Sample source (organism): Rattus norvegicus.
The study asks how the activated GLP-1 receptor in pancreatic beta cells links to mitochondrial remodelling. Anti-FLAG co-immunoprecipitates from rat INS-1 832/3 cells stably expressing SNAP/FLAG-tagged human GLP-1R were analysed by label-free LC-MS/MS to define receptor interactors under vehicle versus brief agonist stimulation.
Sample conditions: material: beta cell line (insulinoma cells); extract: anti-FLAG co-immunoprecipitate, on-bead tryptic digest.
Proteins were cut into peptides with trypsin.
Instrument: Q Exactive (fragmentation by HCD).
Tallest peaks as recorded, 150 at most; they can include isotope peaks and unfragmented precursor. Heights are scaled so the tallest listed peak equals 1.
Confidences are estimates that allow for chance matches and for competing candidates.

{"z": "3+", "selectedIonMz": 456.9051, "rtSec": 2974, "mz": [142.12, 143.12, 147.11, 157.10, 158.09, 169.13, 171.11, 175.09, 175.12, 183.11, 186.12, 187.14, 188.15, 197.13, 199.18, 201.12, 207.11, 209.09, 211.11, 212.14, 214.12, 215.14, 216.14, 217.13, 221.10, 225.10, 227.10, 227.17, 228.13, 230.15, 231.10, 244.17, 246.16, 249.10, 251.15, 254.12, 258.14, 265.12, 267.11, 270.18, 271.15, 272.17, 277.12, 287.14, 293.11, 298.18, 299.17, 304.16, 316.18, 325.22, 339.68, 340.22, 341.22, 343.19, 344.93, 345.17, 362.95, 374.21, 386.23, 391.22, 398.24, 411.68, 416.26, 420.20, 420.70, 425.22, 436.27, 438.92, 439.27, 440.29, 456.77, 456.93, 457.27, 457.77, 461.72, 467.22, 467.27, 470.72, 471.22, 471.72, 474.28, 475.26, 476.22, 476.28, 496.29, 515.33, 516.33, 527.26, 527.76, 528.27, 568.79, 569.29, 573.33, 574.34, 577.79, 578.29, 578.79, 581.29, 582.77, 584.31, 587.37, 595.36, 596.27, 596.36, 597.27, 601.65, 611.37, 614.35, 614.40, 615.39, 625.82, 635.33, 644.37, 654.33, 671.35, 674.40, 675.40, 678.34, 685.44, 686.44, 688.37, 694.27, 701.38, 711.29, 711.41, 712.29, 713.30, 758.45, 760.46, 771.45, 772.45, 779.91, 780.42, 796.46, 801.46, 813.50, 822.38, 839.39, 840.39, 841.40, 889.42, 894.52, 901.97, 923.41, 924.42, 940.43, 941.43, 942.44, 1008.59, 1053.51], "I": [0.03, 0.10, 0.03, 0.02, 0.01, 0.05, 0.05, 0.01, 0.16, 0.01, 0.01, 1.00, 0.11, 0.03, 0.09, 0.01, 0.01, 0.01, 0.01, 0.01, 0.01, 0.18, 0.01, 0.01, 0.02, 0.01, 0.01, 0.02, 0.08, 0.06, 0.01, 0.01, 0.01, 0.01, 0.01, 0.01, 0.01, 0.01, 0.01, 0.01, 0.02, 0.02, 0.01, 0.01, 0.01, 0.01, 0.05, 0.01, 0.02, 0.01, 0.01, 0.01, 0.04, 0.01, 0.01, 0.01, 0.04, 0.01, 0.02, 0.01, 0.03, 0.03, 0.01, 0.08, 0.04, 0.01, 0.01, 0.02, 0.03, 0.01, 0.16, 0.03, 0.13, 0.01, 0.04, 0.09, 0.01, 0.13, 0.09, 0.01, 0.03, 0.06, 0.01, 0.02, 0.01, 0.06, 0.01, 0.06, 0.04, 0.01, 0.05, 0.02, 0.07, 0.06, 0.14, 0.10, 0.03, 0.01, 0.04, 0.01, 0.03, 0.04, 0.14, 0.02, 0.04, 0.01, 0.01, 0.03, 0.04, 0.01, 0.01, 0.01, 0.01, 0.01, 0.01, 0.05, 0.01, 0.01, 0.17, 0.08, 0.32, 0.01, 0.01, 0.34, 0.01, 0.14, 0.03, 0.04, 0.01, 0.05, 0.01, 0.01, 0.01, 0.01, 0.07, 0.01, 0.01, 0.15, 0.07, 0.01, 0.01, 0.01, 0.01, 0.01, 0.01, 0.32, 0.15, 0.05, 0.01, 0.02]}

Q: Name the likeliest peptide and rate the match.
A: TLTLTKDEYER [almost certain]

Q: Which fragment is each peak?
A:
m/z 158.09: y1-NH3
m/z 175.12: y1
m/z 187.14: a2
m/z 188.15: a2 isotope
m/z 197.13: b2-H2O
m/z 212.14: int(TK-H2O)
m/z 215.14: b2
m/z 216.14: b2 isotope
m/z 230.15: int(TK)
m/z 265.12: int(EY-CO)
m/z 287.14: y2-NH3
m/z 293.11: int(EY)
m/z 298.18: b3-H2O
m/z 304.16: y2
m/z 316.18: b3
m/z 345.17: int(TKD)
m/z 411.68: y6-NH3²⁺
m/z 420.20: y6²⁺
m/z 420.70: y6²⁺ isotope
m/z 461.72: y7-H2O²⁺
m/z 467.22: y3
m/z 470.72: y7²⁺
m/z 471.22: y7²⁺ isotope
m/z 471.72: y7²⁺ 2nd isotope
m/z 527.26: y8²⁺
m/z 527.76: y8²⁺ isotope
m/z 528.27: y8²⁺ 2nd isotope
m/z 568.79: y9-H2O²⁺
m/z 569.29: y9-H2O²⁺ isotope
m/z 577.79: y9²⁺
m/z 578.29: y9²⁺ isotope
m/z 578.79: y9²⁺ 2nd isotope
m/z 596.27: y4
m/z 597.27: y4 isotope
m/z 625.82: y10-NH3²⁺
m/z 694.27: y5-NH3
m/z 711.29: y5
m/z 712.29: y5 isotope
m/z 713.30: y5 2nd isotope
m/z 839.39: y6
m/z 840.39: y6 isotope
m/z 841.40: y6 2nd isotope
m/z 923.41: y7-NH3
m/z 940.43: y7
m/z 941.43: y7 isotope
m/z 1053.51: y8

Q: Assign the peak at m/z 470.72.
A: The ion y7²⁺ gives the peak at m/z 470.72; it corresponds to the last 7 residues (TKDEYER), charge 2+.